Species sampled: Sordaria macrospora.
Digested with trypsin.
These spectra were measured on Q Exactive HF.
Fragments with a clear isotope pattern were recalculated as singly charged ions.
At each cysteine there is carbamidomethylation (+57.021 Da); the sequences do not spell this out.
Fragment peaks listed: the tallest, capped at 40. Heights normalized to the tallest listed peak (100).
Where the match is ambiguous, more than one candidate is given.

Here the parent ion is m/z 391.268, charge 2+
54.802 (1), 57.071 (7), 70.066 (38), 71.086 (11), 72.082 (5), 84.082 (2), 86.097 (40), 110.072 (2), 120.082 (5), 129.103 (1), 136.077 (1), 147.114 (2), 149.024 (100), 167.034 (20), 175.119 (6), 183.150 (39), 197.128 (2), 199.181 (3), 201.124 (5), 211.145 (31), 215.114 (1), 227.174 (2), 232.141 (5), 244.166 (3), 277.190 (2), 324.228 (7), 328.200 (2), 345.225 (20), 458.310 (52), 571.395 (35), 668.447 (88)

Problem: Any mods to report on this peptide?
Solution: No.

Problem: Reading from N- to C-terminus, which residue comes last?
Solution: Arginine (R)

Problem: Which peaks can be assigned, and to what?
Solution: 175.119: y1 +R; 458.310: y4 +VAL; 571.395: y5 +I; 668.447: y6 +P; 211.145: b2 +IP; 324.228: b3 +I; 183.150: a2; 70.066: imm(P); 72.082: imm(V); 86.097: imm(L/I)

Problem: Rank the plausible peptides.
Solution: IPIVALR (fairly confident)